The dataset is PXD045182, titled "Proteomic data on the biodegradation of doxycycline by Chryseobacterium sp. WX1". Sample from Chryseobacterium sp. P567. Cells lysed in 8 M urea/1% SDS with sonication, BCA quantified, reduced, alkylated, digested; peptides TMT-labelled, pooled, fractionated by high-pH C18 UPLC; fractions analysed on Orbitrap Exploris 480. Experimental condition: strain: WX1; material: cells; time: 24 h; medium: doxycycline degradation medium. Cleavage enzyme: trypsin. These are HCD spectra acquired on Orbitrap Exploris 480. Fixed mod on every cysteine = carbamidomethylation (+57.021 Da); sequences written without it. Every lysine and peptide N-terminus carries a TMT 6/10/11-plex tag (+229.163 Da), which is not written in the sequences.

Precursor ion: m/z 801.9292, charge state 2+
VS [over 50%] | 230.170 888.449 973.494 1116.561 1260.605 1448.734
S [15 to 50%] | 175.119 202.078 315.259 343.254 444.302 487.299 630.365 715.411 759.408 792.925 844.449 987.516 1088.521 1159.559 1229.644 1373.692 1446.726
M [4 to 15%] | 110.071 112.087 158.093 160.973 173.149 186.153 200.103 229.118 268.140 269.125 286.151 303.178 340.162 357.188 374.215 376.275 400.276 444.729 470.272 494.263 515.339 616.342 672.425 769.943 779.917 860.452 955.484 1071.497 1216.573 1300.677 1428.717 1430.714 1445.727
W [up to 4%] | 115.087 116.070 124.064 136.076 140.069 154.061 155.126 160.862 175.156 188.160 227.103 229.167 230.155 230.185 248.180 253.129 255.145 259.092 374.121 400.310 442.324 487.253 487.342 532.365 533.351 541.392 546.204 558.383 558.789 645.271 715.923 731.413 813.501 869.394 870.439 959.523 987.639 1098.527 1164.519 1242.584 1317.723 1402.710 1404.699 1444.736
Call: ITADEEVELAQR 99%
Mods: only the fixed ones | Precursor error: -1.6 ppm | Share of listed intensity explained: 69% | Cleavages seen: 11 of 11 | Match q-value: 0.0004 | Observed mass: 1601.844 Da
Ions assigned:
- 112.087: imm. R-NH3
- 158.093: y1-NH3
- 175.119: y1
- 200.103: int AQ
- 229.118: int EV
- 230.170: cleaved tag
- 259.092: int EE
- 286.151: y2-NH3
- 303.178: y2
- 315.259: a1
- 343.254: b1
- 357.188: y3-NH3
- 374.121: int DEE
- 374.215: y3
- 444.302: b2
- 470.272: y4-NH3
- 487.253: y8(2+)
- 487.299: y4
- 487.342: a3
- 515.339: b3
- 616.342: y5
- 630.365: b4
- 715.411: y6
- 731.413: a5
- 759.408: b5
- 792.925: prec-H2O(2+)
- 844.449: y7
- 860.452: a6
- 870.439: b6-H2O
- 888.449: b6
- 955.484: y8-H2O
- 959.523: a7
- 973.494: y8
- 987.516: b7
- 1071.497: y9-NH3
- 1088.521: y9
- 1116.561: b8
- 1159.559: y10
- 1229.644: b9
- 1242.584: y11-H2O
- 1260.605: y11
- 1300.677: b10